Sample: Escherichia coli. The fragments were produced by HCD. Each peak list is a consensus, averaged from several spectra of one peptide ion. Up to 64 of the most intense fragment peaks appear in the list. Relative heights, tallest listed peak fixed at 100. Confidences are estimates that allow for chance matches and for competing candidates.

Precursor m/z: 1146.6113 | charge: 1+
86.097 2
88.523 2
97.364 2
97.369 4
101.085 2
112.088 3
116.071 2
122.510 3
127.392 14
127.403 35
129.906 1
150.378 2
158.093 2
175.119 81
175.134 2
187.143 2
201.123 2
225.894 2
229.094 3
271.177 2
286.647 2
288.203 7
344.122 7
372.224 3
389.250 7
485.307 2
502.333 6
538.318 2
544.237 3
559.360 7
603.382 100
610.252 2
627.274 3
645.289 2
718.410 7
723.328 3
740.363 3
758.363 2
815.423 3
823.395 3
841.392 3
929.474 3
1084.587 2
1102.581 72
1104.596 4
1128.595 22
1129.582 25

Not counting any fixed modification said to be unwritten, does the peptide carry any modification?
No modifications to list.

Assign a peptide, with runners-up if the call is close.
1. TVNNDTLTIR, near certain

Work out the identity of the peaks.
mz,ion
86.097,immonium L/I
112.088,immonium R-NH3
175.119,y1
201.123,b2
229.094,internal NN
288.203,y2
344.122,internal NND
389.250,y3
502.333,y4
544.237,b5
603.382,y5
627.274,b6-H2O
645.289,b6
718.410,y6
740.363,b7-H2O
758.363,b7
815.423,y7-NH3
929.474,y8-NH3
1128.595,precursor-H2O
1129.582,precursor-NH3

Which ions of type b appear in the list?
b2, b5, b6 and b7.

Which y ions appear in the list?
y1, y2, y3, y4, y5 and y6.